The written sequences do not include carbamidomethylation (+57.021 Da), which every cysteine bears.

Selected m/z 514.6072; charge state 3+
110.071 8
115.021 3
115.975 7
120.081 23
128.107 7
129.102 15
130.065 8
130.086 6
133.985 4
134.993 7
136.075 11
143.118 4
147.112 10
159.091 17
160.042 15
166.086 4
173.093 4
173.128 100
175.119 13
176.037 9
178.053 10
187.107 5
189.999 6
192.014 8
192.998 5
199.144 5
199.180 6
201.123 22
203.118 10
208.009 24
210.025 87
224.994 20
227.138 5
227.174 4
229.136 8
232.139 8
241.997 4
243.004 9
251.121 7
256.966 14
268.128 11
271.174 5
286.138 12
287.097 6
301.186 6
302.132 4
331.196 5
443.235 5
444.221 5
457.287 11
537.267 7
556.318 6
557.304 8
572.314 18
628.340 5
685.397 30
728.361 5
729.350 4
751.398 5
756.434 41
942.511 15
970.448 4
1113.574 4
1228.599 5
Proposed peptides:
* SIIN[Deamidated]GNWAIDRPGK (good, 95%)
Monoisotopic mass: 1540.7998 Da
Mass error: -0.0 ppm
Bond coverage: 10 of 13
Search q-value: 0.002
Source protein: Thrombospondin type-1 domain-containing protein 4 (THSD4, Q6ZMP0)
Location: 461-474
Species: Homo sapiens
Neutral mass: 1540.800 Da
Order not shown by the fragments: S1-I2, G5-N6, P12-G13
Fragment assignments:
m/z 129.102: y1-H2O
m/z 130.086: y1-NH3
m/z 147.112: y1
m/z 159.091: W immonium
m/z 173.128: a2
m/z 187.107: y2-NH3
m/z 201.123: b2
m/z 286.138: int IN[Deamidated]G
m/z 287.097: int N[Deamidated]GN
m/z 301.186: y3
m/z 457.287: y4
m/z 572.314: y5
m/z 685.397: y6
m/z 756.434: y7
m/z 942.511: y8
m/z 1113.574: y10
m/z 1228.599: y11

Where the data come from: Organism(s): Homo sapiens. The sample: material: eccrine sweat; clinical group: healthy. Protease used: trypsin. Mass spectrometer used: Q Exactive Plus. Fragments with a clear isotope pattern were recalculated as singly charged ions.